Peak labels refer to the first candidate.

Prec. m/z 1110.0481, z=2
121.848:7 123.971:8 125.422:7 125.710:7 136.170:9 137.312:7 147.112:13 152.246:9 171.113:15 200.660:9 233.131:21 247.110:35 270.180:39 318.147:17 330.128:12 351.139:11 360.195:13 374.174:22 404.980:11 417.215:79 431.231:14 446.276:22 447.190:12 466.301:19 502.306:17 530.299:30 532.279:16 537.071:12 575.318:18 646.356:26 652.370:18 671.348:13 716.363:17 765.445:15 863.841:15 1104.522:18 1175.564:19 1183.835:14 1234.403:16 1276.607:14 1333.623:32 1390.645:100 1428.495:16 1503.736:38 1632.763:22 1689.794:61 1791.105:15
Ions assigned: y1 (147.112), y3 (446.276), y4 (575.318), y5 (646.356), y9 (1104.522), y10 (1175.564), y11 (1276.607), y12 (1333.623), y13 (1390.645), y14 (1503.736), y15 (1632.763), y16 (1689.794), b2 (171.113), b3 (270.180), b4 (417.215), b5 (530.299), b7 (716.363), b5-CH4SO (466.301), b7-CH4SO (652.370), b8-CH4SO (765.445), a5 (502.306), VM[Oxidation] internal (247.110), M[Oxidation]IG internal (318.147), AEE internal (330.128), VM[Oxidation]I internal (360.195), M[Oxidation]IGE internal (447.190)
Proposed peptide: AVVM[Oxidation]IGEIGGTAEEEAAEWIK [99%]
Modified residues: oxidation on M4
Error: -0.5 ppm
Intensity explained: 73%
Backbone bonds with an ion: 15 of 20
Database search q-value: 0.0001
Protein match: Succinate--CoA ligase [ADP-forming] subunit alpha (sucD, P66866)
Species: Staphylococcus aureus
Order not shown by the fragments: A1-V2, E13-A16, W19-I20

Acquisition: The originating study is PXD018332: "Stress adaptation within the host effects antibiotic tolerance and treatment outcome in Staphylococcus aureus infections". Sample origin: Staphylococcus aureus. Recorded for this sample: extract: insoluble protein fraction, trypsin digest. The sample was digested using trypsin. Tandem mass spectra were obtained on Q Exactive.